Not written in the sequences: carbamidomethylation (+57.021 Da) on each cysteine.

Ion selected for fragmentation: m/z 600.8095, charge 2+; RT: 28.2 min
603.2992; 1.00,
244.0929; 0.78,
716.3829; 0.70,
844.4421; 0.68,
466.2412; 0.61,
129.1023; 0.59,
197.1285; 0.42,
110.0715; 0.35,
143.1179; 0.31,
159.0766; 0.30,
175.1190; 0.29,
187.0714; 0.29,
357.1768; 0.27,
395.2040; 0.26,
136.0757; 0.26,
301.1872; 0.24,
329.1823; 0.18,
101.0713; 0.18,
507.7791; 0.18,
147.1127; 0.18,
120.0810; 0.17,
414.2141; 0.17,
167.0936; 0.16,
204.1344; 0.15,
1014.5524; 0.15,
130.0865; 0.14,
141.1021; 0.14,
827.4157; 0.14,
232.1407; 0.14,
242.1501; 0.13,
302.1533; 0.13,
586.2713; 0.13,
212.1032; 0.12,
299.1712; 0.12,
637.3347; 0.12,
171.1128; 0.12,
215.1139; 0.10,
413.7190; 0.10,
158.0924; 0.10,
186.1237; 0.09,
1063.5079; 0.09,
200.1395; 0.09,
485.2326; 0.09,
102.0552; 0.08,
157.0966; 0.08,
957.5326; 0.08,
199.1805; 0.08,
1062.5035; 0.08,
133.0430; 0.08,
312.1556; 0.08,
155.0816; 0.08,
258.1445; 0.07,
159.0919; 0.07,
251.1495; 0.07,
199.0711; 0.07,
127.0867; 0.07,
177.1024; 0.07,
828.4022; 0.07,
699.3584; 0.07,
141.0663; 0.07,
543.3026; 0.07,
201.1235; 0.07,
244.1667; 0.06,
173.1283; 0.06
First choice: unknown

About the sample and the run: The specimen is from Equus caballus. Conditions of this sample: material: embryo (conceptus). enzyme=trypsin. Instrument and fragmentation method: Q Exactive HF, HCD.